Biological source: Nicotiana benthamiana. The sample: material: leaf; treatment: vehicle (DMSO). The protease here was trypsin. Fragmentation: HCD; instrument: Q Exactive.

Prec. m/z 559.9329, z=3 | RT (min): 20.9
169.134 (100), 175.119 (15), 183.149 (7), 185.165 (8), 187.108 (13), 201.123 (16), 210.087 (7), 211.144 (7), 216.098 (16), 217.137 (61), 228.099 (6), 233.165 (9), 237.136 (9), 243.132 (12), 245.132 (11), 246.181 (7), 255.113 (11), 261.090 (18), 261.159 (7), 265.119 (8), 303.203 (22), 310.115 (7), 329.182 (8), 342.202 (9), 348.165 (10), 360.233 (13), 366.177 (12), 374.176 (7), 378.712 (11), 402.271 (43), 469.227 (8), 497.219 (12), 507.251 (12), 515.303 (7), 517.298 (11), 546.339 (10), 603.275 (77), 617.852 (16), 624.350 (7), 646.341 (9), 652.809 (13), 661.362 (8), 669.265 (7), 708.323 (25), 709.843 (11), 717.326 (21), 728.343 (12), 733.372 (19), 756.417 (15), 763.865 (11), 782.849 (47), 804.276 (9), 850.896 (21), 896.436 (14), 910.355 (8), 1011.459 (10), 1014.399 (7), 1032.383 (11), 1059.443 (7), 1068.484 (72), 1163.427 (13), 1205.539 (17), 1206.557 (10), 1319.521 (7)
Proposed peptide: LMEVHGDYSEDVGVK - confident
Calculated monoisotopic mass: 1676.7716 Da
Matched intensity: 52%
Bonds covered: 13 of 14
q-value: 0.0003
Annotated peaks: a2 = 217.14, internal VH = 237.14, b2 = 245.13, y2 = 246.18, internal ME = 261.09, y3 = 303.20, internal HGD = 310.12, internal EVH-H2O = 348.17, internal EVH = 366.18, b3 = 374.18, y4 = 402.27, internal MEVH = 497.22, y5 = 517.30, y11++ = 603.28, y6 = 646.34, y12++ = 652.81, y13-H2O++ = 708.32, y13++ = 717.33, y7 = 733.37, y14++ = 782.85, y8 = 896.44, y9 = 1011.46, y10 = 1068.48, y11 = 1205.54